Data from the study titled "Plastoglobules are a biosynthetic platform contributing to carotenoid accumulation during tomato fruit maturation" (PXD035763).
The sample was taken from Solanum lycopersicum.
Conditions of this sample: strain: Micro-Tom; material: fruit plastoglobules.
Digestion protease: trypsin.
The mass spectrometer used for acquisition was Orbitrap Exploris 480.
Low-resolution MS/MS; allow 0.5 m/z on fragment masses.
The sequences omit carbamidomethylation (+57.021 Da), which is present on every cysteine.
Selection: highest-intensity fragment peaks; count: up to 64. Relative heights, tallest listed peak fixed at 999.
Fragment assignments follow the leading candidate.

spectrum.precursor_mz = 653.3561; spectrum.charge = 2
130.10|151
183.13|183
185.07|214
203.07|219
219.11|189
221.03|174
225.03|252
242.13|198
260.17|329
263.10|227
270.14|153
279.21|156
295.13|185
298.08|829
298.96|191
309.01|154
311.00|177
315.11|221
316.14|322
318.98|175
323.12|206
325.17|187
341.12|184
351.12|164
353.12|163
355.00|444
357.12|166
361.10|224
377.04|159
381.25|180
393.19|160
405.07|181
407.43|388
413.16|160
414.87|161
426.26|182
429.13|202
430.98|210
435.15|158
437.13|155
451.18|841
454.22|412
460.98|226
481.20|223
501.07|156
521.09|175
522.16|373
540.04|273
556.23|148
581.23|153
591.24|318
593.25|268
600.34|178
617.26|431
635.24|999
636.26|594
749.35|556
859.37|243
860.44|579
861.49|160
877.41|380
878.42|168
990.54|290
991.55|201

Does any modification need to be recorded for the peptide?
Negative.

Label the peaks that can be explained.
260.17 (y2), 522.16 (y4), 636.26 (y5), 749.35 (y6), 877.41 (y7), 990.54 (y8), 203.07 (b2), 316.14 (b3), 429.13 (b4), 242.13 (y2-H2O), 860.44 (y7-NH3), 185.07 (b2-H2O), 298.08 (b3-H2O), 861.49 (y7-NH3 isotope), 878.42 (y7 isotope), 991.55 (y8 isotope)

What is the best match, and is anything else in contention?
DSLLQLNDFIK
Probability: 0.99